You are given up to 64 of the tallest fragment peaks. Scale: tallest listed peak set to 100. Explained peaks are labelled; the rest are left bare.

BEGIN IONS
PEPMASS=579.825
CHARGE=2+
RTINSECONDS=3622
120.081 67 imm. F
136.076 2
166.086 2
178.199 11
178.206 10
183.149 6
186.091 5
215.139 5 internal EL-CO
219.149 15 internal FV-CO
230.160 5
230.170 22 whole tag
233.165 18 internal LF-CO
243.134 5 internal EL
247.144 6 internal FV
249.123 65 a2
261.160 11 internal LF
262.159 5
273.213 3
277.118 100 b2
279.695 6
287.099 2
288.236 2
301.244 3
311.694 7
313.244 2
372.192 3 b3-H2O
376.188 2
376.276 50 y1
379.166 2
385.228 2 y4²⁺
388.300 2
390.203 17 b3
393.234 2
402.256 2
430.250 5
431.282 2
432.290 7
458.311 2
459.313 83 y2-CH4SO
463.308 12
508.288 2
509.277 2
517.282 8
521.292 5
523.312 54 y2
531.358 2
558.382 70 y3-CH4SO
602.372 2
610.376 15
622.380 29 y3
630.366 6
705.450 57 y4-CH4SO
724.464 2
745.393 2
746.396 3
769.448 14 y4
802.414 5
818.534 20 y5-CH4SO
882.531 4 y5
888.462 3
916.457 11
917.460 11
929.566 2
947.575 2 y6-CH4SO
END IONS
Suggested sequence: FELFVM(ox)K(tmt) - 99%
PTMs: oxidation on M6 and a TMT 6/10/11-plex tag on K7 | Molecular formula: C53[13C]4H88N9[15N]O13S | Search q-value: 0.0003 | Source protein: Lysine--tRNA ligase (Kars1, Q99MN1) | Protein positions: 484-490 | Precursor neutral mass: 1157.635 Da | Residues the ladder does not order: F1-E2

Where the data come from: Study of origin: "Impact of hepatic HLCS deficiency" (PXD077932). The sample is from Mus musculus. Sample conditions: run type: fraction series; material: liver; genotype: Hlcs floxed; time: 24 h fasted; tmt mix: eGFP-injected control and iCre-injected Hlcs liver knockout; fraction: 5. Proteolysis: trypsin. The peptide ions were fragmented by HCD; the mass spectrometer was Orbitrap Fusion Lumos.